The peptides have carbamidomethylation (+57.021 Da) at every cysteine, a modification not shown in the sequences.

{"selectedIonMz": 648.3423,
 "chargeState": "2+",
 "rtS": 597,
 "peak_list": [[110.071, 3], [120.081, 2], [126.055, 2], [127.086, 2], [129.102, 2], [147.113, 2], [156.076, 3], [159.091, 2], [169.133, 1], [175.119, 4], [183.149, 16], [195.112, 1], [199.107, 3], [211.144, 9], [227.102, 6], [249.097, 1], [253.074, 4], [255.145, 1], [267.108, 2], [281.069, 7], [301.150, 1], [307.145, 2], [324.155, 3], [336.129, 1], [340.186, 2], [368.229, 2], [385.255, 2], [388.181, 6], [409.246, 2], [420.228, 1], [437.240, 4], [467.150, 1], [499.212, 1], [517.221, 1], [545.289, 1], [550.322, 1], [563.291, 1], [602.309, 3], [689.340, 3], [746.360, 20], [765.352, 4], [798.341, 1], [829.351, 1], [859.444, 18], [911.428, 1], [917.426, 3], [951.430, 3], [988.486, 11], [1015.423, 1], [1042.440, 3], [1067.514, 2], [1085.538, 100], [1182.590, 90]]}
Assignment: LPPELGSGCPLR [0.99]
Formula: C56H94N16O17S | Monoisotopic mass: 1294.6704 Da | Error: -0.2 ppm | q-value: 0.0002 | Observed mass: 1294.670 Da | Stretches of unproven order: P10-L11
Peaks accounted for: {"y1": 175.119, "a2": 183.149, "int PP": 195.112, "int PE-CO": 199.107, "b2": 211.144, "int PE": 227.102, "int PPE": 324.155, "int PEL": 340.186, "y3-NH3": 368.229, "y3": 385.255, "a4": 409.246, "b4": 437.240, "y4": 545.289, "b5": 550.322, "y5": 602.309, "y6": 689.340, "y7": 746.360, "y8": 859.444, "b9": 911.428, "y9": 988.486, "y10": 1085.538, "y11": 1182.590}

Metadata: The protease used was trypsin. Instrument: Orbitrap Fusion Lumos.